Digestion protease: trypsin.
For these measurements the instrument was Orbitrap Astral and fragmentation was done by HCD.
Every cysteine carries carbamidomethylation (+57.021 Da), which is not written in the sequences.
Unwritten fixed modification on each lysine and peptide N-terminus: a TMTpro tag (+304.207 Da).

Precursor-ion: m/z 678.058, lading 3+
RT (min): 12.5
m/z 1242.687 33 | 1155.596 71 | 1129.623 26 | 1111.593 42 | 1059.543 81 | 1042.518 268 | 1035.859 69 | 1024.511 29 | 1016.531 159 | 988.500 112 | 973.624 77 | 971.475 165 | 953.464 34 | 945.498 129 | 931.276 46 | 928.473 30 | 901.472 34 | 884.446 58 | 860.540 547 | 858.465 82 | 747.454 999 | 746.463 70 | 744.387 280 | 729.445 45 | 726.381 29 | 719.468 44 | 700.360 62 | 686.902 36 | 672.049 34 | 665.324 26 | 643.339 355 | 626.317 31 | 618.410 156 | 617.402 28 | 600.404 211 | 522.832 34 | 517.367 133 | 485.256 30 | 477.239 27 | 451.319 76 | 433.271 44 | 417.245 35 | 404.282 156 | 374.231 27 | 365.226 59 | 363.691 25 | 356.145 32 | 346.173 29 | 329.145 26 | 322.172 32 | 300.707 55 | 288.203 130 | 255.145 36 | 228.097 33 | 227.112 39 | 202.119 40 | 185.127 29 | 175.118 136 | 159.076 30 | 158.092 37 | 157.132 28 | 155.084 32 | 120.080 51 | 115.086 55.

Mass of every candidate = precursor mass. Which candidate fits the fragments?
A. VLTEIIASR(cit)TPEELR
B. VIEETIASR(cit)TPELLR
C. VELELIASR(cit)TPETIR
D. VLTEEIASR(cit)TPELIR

Best fit: A
The b and y ion matches total 15 for A, 4 for B, 3 for C and 6 for D.

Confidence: 90%
Fragment matches:
m/z 157.132: internal-IA-CO
m/z 158.092: y1-NH3
m/z 159.076: internal-AS
m/z 175.118: y1
m/z 185.127: internal-IA
m/z 288.203: y2
m/z 322.172: y5++
m/z 346.173: internal-SR(cit)T
m/z 356.145: internal-PEE
m/z 363.691: y6-H2O++
m/z 404.282: b1
m/z 417.245: y3
m/z 517.367: b2
m/z 600.404: b3-H2O
m/z 618.410: b3
m/z 626.317: y5-NH3
m/z 643.339: y5
m/z 672.049: parent-H2O+++
m/z 686.902: b10-NH3++
m/z 726.381: y6-H2O
m/z 729.445: b4-H2O
m/z 744.387: y6
m/z 747.454: b4
m/z 860.540: b5
m/z 884.446: y7-NH3
m/z 901.472: y7
m/z 971.475: y8-NH3
m/z 973.624: b6
m/z 988.500: y8
m/z 1042.518: y9-NH3
m/z 1059.543: y9
m/z 1155.596: y10-NH3